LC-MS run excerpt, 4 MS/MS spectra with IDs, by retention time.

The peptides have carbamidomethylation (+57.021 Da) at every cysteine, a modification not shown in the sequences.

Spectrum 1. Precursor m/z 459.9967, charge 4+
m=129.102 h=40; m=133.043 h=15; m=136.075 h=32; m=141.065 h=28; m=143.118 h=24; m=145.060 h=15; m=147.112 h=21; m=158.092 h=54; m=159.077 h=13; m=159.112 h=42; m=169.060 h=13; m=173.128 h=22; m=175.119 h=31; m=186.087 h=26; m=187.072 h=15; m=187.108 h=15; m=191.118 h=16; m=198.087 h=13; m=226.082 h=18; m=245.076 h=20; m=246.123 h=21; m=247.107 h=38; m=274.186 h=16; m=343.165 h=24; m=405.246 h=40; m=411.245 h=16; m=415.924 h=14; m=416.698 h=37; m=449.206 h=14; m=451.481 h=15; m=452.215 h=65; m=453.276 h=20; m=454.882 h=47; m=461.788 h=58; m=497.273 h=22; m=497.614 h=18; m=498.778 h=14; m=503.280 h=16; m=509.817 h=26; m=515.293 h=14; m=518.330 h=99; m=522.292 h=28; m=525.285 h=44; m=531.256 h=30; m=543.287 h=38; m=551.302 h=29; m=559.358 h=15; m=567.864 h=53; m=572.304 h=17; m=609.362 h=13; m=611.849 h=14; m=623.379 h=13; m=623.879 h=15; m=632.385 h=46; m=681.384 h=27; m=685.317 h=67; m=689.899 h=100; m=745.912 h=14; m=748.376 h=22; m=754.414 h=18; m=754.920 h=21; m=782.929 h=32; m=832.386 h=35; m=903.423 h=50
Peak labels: 141.065 internal AS-18, 145.060 internal SG, 158.092 a(2), 159.077 internal AS, 169.060 b(2)-17, 175.119 y(1), 186.087 b(2), 187.072 internal GE, 245.076 internal ED, 405.246 y(7)(2+), 411.245 y(3)-17, 453.276 y(8)-17(2+), 461.788 y(8)(2+), 503.280 y(13)(3+), 509.817 y(9)-17(2+), 518.330 y(9)(2+), 522.292 y(14)(3+), 551.302 y(15)(3+), 567.864 y(10)(2+), 623.379 y(11)-18(2+), 623.879 y(11)-18(2+) 13C, 632.385 y(11)(2+), 681.384 y(12)-17(2+), 689.899 y(12)(2+), 745.912 y(13)-17(2+), 754.414 y(13)(2+), 754.920 y(13)(2+) 13C, 782.929 y(14)(2+)
Best match: NASGEDEVLLGARPRPR
How sure: 99%
Bond coverage: 10 of 16
Likely interfering peptide: QYSVAFCNHVR [z=3] - 274.186 y(2), 525.285 y(4), 685.317 y(5), 832.386 y(6), 903.423 y(7)

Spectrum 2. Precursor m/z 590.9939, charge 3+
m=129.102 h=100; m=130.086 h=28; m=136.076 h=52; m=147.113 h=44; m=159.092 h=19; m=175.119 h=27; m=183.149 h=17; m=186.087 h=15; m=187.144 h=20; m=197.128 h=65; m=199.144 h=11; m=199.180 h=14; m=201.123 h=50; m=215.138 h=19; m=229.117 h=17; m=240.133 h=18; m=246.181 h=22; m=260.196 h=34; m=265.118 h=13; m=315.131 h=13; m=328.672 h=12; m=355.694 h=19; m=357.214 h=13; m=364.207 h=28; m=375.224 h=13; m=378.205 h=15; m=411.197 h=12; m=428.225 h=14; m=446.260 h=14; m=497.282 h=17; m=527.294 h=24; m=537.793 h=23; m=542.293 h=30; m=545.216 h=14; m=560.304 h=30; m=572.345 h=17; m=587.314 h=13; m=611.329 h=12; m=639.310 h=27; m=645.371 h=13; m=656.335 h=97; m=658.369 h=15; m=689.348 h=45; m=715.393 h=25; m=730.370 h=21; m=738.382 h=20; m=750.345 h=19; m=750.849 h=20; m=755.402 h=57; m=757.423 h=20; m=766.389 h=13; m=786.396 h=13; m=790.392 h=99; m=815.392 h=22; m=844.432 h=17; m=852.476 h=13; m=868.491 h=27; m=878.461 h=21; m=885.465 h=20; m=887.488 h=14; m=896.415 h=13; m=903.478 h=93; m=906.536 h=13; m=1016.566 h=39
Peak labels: 129.102 y(1)-18, 130.086 y(1)-17, 147.113 y(1), 186.087 internal GQ, 187.144 internal LT-28, 197.128 internal LT-18, 201.123 a(2), 215.138 internal LT, 229.117 b(2), 246.181 y(2), 315.131 internal ENA, 328.672 b(6)(2+), 357.214 b(3), 375.224 y(3), 378.205 b(7)(2+), 428.225 internal KGQN, 446.260 y(4), 542.293 b(5), 560.304 y(5), 639.310 b(6)-17, 656.335 b(6), 689.348 y(6), 738.382 b(7)-17, 755.402 b(7), 790.392 y(7), 868.491 b(8), 885.465 y(8)-18, 903.478 y(8), 1016.566 y(9)
Best match: DIKGQNVLLTENAEVK
How sure: 99%
Bond coverage: 13 of 15

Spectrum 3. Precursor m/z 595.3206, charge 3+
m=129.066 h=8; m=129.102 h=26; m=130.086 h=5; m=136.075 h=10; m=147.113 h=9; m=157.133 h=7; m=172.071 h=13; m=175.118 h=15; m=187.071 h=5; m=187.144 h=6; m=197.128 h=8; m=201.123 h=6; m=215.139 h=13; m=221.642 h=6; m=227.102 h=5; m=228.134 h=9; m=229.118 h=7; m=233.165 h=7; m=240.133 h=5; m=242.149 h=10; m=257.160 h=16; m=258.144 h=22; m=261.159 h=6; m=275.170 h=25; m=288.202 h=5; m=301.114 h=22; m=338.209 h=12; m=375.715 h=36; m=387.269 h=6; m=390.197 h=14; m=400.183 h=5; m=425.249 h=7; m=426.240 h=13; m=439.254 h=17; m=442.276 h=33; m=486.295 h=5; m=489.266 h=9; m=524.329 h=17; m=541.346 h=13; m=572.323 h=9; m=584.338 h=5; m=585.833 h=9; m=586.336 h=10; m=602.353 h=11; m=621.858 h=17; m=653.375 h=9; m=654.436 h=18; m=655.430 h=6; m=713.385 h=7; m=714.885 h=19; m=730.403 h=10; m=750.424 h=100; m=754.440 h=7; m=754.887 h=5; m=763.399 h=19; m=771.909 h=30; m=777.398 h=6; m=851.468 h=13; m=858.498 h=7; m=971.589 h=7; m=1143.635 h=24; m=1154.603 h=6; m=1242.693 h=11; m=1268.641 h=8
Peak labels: 129.066 b(2), 129.102 y(1)-18, 130.086 y(1)-17, 147.113 y(1), 242.149 b(3), 257.160 y(2)-18, 258.144 y(2)-17, 275.170 y(2), 301.114 internal NGE, 390.197 y(3), 400.183 internal NGEV, 486.295 y(8)(2+), 489.266 y(4), 572.323 y(10)(2+), 584.338 y(5)-18, 602.353 y(5), 621.858 y(11)(2+), 713.385 y(6)-17, 714.885 y(13)(2+), 730.403 y(6), 763.399 y(14)-17(2+), 771.909 y(14)(2+), 858.498 y(7), 971.589 y(8), 1143.635 y(10), 1242.693 y(11)
Best match: GAINGEVGDLKQLVDQK
How sure: 99%
Bond coverage: 13 of 16

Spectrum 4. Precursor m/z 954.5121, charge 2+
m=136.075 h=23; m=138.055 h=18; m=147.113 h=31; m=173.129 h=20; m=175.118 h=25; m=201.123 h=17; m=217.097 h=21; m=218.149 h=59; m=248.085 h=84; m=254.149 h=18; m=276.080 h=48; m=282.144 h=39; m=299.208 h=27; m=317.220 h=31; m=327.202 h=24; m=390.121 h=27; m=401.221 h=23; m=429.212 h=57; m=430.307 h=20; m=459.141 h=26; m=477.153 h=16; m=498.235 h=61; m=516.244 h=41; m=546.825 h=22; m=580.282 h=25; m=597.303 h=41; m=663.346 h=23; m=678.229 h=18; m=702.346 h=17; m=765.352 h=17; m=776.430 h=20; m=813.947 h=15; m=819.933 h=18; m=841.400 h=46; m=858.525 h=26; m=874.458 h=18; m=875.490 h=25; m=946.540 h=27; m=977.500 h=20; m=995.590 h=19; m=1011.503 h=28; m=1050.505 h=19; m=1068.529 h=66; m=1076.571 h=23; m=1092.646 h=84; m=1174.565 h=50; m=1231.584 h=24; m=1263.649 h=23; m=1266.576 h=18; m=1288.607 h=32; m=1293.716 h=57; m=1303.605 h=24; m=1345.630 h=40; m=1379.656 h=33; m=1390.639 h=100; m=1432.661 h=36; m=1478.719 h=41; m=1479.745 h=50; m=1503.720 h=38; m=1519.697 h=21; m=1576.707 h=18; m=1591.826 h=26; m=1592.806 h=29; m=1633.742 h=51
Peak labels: 147.113 y(1), 201.123 y(2)-17, 218.149 y(2), 254.149 a(3), 282.144 b(3), 299.208 y(3)-18, 317.220 y(3), 401.221 a(4), 429.212 b(4), 430.307 y(4), 498.235 b(5)-18, 516.244 b(5), 546.825 y(10)(2+), 597.303 b(6)-18, 663.346 internal PHSEIV, 702.346 b(7), 813.947 y(15)(2+), 858.525 y(8), 995.590 y(9), 1050.505 b(10), 1092.646 y(10), 1266.576 b(12), 1293.716 y(12), 1379.656 b(13), 1478.719 b(14), 1591.826 b(15)
Best match: [-17.0265]-QAVFSVSNPHSEIVLVAK
How sure: 99%
Bond coverage: 14 of 17

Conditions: Sample organism: Homo sapiens. Extracellular vesicles isolated from macrophage culture supernatants, digested and analysed by LC-MS/MS on a Q Exactive. Sample conditions: material: extracellular vesicles from monocyte-derived macrophages. Digested with trypsin. Acquired with HCD fragmentation.